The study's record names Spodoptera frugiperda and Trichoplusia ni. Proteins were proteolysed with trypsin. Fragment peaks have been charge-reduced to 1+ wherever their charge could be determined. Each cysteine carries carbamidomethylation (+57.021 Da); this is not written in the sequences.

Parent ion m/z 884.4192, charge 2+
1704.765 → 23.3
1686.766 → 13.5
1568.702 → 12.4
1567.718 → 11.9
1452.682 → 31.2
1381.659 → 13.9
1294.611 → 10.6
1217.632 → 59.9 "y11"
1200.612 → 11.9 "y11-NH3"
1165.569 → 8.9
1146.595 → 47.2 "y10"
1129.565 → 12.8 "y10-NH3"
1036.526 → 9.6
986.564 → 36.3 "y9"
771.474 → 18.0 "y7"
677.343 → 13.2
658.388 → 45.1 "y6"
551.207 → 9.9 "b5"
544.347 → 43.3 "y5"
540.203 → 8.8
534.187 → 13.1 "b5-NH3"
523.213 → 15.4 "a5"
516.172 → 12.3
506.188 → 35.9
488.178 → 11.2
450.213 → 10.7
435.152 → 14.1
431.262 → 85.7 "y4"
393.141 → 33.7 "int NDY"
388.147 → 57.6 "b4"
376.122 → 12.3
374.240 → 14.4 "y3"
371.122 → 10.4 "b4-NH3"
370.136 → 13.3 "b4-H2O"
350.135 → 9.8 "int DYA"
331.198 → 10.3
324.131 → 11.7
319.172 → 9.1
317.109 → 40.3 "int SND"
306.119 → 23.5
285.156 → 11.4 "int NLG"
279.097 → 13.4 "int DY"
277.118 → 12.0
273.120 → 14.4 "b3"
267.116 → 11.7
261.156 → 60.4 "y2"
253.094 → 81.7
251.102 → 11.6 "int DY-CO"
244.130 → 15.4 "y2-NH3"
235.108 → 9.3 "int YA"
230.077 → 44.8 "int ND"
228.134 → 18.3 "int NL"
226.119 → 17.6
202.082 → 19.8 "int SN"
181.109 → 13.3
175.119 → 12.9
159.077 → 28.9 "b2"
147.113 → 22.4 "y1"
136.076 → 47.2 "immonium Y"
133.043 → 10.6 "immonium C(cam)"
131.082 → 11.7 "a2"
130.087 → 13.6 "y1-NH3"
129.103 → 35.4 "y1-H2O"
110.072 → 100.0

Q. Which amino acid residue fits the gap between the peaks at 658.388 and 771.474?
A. The spacing of 113.086 matches leucine or isoleucine (L/I), whose residue mass is 113.084.

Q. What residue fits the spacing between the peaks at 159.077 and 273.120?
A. The spacing of 114.043 matches asparagine (N), whose residue mass is 114.043.

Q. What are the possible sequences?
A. ASNDYACTNLNLGLNK
How sure: 0.99

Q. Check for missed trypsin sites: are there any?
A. No site was missed.

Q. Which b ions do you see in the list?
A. b2, b3, b4 and b5.

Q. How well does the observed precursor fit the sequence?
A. The expected m/z is 884.4202, making the error -1.1 ppm.

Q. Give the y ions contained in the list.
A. y1, y2, y3, y4, y5, y6, y7, y9, y10 and y11.